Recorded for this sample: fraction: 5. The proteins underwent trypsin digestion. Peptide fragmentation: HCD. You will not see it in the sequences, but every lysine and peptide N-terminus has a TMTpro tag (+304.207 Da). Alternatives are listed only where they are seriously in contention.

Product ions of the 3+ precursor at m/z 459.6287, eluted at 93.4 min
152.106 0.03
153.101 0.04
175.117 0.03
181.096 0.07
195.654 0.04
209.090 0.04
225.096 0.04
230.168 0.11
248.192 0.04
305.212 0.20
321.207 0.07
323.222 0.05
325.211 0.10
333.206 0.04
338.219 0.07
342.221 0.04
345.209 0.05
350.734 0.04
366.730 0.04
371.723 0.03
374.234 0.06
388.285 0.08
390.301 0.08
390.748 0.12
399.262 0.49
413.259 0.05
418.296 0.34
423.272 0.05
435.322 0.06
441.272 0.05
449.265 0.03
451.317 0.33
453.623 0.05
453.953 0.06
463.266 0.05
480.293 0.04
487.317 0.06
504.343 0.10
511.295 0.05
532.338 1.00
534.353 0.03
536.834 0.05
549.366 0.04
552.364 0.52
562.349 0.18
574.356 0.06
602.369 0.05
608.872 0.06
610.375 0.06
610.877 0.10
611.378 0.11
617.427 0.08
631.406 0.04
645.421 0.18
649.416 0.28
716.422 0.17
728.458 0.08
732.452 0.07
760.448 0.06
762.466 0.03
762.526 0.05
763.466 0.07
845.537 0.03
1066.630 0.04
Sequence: VPVQPTK - more likely than not, 70% / something else - less likely, 30%
Annotation:
152.106 0.03 = n/a
153.101 0.04 = n/a
175.117 0.03 = n/a
181.096 0.07 = n/a
195.654 0.04 = n/a
209.090 0.04 = n/a
225.096 0.04 = n/a
230.168 0.11 = n/a
248.192 0.04 = n/a
305.212 0.20 = intact tag
321.207 0.07 = n/a
323.222 0.05 = n/a
325.211 0.10 = y3(2+)
333.206 0.04 = n/a
338.219 0.07 = n/a
342.221 0.04 = n/a
345.209 0.05 = n/a
350.734 0.04 = n/a
366.730 0.04 = n/a
371.723 0.03 = n/a
374.234 0.06 = n/a
388.285 0.08 = n/a
390.301 0.08 = n/a
390.748 0.12 = n/a
399.262 0.49 = n/a
413.259 0.05 = n/a
418.296 0.34 = n/a
423.272 0.05 = n/a
435.322 0.06 = n/a
441.272 0.05 = n/a
449.265 0.03 = n/a
451.317 0.33 = y1
453.623 0.05 = prec-H2O(3+)
453.953 0.06 = prec-NH3(3+)
463.266 0.05 = n/a
480.293 0.04 = n/a
487.317 0.06 = n/a
504.343 0.10 = n/a
511.295 0.05 = n/a
532.338 1.00 = n/a
534.353 0.03 = y2-H2O
536.834 0.05 = n/a
549.366 0.04 = n/a
552.364 0.52 = y2
562.349 0.18 = n/a
574.356 0.06 = n/a
602.369 0.05 = n/a
608.872 0.06 = n/a
610.375 0.06 = n/a
610.877 0.10 = n/a
611.378 0.11 = n/a
617.427 0.08 = n/a
631.406 0.04 = y3-H2O
645.421 0.18 = n/a
649.416 0.28 = y3
716.422 0.17 = n/a
728.458 0.08 = b4
732.452 0.07 = n/a
760.448 0.06 = y4-NH3
762.466 0.03 = n/a
762.526 0.05 = n/a
763.466 0.07 = n/a
845.537 0.03 = n/a
1066.630 0.04 = n/a